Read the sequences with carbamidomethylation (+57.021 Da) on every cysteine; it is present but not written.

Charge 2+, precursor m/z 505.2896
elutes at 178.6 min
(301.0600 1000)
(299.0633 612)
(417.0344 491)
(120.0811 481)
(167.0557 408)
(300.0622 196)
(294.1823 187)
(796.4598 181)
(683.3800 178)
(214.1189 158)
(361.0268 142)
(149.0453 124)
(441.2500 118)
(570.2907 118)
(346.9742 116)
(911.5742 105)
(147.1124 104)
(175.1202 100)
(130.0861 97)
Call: VNLLEFFK (near certain, 99%)
PTMs: none
Chemical formula: C50H76N10O12
Monoisotopic mass: 1008.5644 Da
Error: +0.2 ppm
Intensity explained: 33%
Neutral mass: 1008.565 Da
Residues the ladder does not order: V1-N2
Marked peaks: imm F = 120.0811, y1-NH3 = 130.0861, y1 = 147.1124, b2 = 214.1189, y2 = 294.1823, y3 = 441.2500, y4 = 570.2907, y5 = 683.3800, y6 = 796.4598

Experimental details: The enzyme used for digestion was trypsin. The data come from Q Exactive.